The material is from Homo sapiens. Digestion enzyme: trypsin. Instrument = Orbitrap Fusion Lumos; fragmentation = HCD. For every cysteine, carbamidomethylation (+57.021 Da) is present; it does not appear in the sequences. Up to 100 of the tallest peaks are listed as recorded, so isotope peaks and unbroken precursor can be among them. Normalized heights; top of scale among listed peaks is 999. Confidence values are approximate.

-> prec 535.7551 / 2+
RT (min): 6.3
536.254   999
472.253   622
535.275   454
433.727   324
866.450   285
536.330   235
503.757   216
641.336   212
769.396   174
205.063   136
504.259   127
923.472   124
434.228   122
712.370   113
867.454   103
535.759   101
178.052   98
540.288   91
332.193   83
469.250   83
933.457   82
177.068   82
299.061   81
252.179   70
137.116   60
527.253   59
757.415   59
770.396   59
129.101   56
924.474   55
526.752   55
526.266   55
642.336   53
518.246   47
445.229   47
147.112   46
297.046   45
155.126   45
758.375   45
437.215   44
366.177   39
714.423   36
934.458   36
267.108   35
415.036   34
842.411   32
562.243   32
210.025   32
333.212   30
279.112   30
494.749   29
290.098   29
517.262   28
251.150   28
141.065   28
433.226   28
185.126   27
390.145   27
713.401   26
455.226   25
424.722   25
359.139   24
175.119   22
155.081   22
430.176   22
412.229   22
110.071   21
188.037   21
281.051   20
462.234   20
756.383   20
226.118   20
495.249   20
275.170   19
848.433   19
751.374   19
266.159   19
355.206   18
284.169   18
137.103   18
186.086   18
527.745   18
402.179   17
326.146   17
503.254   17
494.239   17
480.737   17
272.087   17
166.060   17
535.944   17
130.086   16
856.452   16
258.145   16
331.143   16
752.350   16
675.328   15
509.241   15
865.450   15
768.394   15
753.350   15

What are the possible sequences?
M[Oxidation]GPGATAGGAEK[Label:13C(6)15N(2)] 99%

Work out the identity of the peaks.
[(433.727, "y10^2"), (866.450, "y10"), (503.757, "p-CH4SO^2"), (641.336, "y7"), (769.396, "y9"), (205.063, "b2"), (504.259, "p-CH4SO^2 13C"), (923.472, "y11"), (434.228, "y10^2 13C"), (712.370, "y8"), (867.454, "y10 13C"), (535.759, "p^2"), (540.288, "y6"), (469.250, "y5"), (177.068, "a2"), (137.116, "y1-H2O"), (527.253, "p-H2O^2 13C"), (770.396, "y9 13C"), (924.474, "y11 13C"), (526.752, "p-H2O^2"), (642.336, "y7 13C"), (155.126, "y1"), (366.177, "b5-CH4SO"), (141.065, "b2-CH4SO"), (455.226, "int PGATAG"), (424.722, "y10-H2O^2"), (359.139, "b4"), (430.176, "b5"), (412.229, "y4"), (462.234, "y11^2"), (226.118, "int PGA"), (848.433, "y10-H2O"), (751.374, "y9-H2O"), (266.159, "y2-H2O"), (355.206, "y3"), (284.169, "y2"), (186.086, "int AGG"), (402.179, "a5"), (331.143, "a4")]

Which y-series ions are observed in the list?
y1, y2, y3, y4, y5, y6, y7, y8, y9, y10 and y11.

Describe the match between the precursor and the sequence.
theoretical_mz=535.7550; error=+0.3 ppm.

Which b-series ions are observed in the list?
b2, b4 and b5.

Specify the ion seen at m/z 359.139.
For m/z 359.139, the assignment is b4: the first 4 residues (MGPG), charge 1+.